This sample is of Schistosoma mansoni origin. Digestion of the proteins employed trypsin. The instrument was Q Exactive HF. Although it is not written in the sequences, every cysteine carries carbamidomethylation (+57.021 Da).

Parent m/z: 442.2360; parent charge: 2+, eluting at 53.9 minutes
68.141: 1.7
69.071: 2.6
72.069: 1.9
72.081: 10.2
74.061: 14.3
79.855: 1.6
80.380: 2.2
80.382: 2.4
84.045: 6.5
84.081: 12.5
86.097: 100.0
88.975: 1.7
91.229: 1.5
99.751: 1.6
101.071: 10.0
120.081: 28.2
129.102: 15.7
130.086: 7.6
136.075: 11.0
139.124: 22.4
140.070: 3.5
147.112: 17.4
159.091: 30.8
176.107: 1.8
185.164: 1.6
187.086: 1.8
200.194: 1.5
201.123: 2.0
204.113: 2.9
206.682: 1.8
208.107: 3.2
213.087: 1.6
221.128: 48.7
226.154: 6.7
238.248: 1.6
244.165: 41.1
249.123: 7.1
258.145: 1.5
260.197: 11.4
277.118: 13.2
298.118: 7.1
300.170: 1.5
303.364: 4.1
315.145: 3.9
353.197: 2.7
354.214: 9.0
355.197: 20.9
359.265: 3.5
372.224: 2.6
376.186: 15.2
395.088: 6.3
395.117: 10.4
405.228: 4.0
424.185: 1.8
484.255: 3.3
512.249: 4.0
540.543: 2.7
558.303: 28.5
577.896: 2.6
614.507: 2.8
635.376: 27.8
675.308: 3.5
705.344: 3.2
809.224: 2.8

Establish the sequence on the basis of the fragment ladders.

Precursor m/z 442.2360 at 2+ works out to 882.457 Da neutral mass.

We read the y series from the C-terminus, starting from water plus a proton (19.018):
y1 147.112: +128.094 = K
y2 244.165: +97.053 = P
y3 372.224: +128.059 = Q
y4 558.303: +186.079 = W
What is left from the last y ion to MH+: 325.16 = an unassigned stretch

b series, read from the N-terminus, starting from a proton (1.007):
b2 213.087: +212.080 = a gap (could be D + P, in either order)
b4 512.249: +299.162 = a gap (could be L/I + W, in either order)
Mass difference, last b ion to MH+ minus H2O: 353.21 = an unassigned stretch

The complement of y 558.303 lies 113.08 from b 213.087: L/I

Reading, N- to C-terminus: {212.080}LWQPK (unresolved stretches are given as masses). Any L could be I.

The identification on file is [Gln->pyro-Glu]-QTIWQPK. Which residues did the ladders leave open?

212.080 Da is [Gln->pyro-Glu]-QT, whose residues add up to 212.080.
Calculated mass 882.460 Da; observed 882.457 Da.

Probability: 0.99
Peak assignments: Imm-T 74.061, a1 84.045, Imm-K-NH3 84.081, Imm-L/I 86.097, Imm-Q 101.071, y1-H2O 129.102, y1-NH3 130.086, y1 147.112, Imm-W 159.091, b2 213.087, y2-H2O 226.154, y2 244.165, int IW 300.170, int WQ 315.145, y3-H2O 354.214, y3-NH3 355.197, y3 372.224, a4 484.255, b4 512.249, y4 558.303